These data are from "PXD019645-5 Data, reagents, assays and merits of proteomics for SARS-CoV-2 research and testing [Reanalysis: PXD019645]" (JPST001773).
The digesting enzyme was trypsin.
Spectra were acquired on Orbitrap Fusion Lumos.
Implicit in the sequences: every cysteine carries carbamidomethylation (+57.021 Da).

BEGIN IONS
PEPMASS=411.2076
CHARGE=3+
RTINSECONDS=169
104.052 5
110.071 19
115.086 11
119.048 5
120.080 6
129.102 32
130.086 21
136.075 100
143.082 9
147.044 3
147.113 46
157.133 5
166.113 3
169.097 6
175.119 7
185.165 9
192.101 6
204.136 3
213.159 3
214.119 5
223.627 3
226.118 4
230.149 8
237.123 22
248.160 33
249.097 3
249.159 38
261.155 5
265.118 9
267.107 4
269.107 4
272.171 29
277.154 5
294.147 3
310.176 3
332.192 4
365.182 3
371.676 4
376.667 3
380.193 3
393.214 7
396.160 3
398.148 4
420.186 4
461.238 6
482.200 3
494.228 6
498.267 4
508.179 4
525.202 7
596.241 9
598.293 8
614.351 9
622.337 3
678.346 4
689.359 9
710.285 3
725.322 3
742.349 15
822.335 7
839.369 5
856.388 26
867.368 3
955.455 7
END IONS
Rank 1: YIVNGSHEANK (near certain, 99%)
Mods: none | Calculated mass: 1230.5993 Da | Precursor mass error: +1.4 ppm | Explained intensity: 57% | Cleavages seen: 8 of 10 | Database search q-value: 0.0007 | Neutral mass: 1230.601 Da
Identified fragments: {"immonium H": 110.071, "y(1)-H2O": 129.102, "y(1)-NH3": 130.086, "immonium Y": 136.075, "y(1)": 147.113, "internal IV-CO": 185.165, "internal IV": 213.159, "internal VN": 214.119, "internal HE-H2O": 249.097, "a(2)": 249.159, "y(2)": 261.155, "internal HE": 267.107, "b(2)": 277.154, "y(3)": 332.192, "y(7)++": 371.676, "internal NGSH": 396.160, "y(8)-NH3++": 420.186, "y(4)": 461.238, "y(5)": 598.293, "y(7)-NH3": 725.322, "y(7)": 742.349, "y(8)-NH3": 839.369, "y(8)": 856.388, "y(9)": 955.455}